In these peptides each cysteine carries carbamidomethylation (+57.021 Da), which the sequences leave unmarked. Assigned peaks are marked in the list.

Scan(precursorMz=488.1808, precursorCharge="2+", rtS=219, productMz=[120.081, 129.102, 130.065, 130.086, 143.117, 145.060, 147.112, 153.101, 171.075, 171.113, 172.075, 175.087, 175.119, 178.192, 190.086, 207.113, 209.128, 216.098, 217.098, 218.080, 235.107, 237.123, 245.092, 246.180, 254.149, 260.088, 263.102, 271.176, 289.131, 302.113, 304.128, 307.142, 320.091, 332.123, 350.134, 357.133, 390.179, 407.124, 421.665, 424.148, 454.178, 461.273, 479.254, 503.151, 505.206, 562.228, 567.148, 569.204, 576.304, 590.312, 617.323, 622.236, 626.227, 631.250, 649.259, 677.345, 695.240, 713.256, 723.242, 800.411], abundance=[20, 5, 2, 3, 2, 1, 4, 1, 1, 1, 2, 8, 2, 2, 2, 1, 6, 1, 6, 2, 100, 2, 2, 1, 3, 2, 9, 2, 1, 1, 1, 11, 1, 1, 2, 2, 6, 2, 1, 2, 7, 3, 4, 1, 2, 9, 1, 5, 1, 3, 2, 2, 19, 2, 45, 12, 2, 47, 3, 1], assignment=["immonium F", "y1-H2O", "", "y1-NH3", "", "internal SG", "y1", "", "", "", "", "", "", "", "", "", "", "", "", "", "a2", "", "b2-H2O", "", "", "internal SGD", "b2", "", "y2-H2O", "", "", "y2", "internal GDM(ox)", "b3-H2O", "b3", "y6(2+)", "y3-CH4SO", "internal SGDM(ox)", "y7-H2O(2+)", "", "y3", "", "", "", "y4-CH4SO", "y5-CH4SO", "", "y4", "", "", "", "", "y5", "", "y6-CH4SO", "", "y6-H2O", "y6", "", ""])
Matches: {"DFSGDM(ox)CK": "high, 99%"}
PTMs: oxidation on M6; Bond coverage: 6 of 7; Neutral mass: 974.347 Da

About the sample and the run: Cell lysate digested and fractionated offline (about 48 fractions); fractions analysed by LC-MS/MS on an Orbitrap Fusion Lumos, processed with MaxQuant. Digested with trypsin. Note that the instrument was Orbitrap Fusion Lumos.